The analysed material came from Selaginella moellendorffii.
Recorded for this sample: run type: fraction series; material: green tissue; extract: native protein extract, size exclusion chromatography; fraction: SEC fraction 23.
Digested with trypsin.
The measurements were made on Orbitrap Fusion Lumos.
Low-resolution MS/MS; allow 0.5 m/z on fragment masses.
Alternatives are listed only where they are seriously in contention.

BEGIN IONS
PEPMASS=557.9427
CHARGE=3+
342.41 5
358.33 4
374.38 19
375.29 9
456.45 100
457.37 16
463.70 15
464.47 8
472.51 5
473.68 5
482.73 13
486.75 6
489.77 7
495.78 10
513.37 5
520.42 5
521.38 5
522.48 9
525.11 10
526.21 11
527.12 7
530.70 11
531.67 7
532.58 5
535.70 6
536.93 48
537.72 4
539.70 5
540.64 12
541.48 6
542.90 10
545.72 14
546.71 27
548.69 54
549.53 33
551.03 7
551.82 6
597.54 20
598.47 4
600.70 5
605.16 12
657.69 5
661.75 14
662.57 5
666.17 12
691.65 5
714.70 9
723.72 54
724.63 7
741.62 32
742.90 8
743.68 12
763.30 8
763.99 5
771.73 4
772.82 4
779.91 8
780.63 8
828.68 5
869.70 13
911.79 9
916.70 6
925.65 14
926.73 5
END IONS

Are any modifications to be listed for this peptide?
Yes, namely oxidation on M9.

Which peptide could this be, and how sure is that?
LLDHPSFDM[Oxidation]KNPNK
How sure: confident

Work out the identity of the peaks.
  358.33 y3
  374.38 y6^2
  463.70 b8^2
  482.73 y12^3
  536.93 b9^2
  548.69 y9^2
  597.54 y10^2
  666.17 y11^2
  723.72 y12^2
  779.91 y13^2

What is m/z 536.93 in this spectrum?
Peak m/z 536.93 -> b9^2: the first 9 residues (LLDHPSFDM), charge 2+.

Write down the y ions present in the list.
y3, y6, y9, y10, y11, y12 and y13.

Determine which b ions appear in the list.
b8 and b9.